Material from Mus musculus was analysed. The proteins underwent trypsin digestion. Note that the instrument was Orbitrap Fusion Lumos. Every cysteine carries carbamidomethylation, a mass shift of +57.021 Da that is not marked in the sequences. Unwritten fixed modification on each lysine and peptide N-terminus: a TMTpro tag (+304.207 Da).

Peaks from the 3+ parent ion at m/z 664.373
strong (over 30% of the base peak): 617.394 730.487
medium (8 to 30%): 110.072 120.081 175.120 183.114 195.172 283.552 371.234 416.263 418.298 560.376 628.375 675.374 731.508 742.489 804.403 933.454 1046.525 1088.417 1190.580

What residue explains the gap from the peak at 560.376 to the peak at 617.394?
Observed 57.018, residue mass 57.021, matched to glycine (G).

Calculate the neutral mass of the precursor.
1990.097 Da = 3 × (m/z − 1.00728).

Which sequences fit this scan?
- LAAGLAGSLEEQMAGLR, 99%

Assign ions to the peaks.
617.394 [b4], 730.487 [b5], 418.298 [b1], 804.403 [y7], 175.120 [y1], 560.376 [b3], 933.454 [y8], 1190.580 [y11], 675.374 [y6], 1046.525 [y9], 416.263 [y4]

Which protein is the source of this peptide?
Alpha-actinin-3 (Actn3, O88990), residues 669 to 685.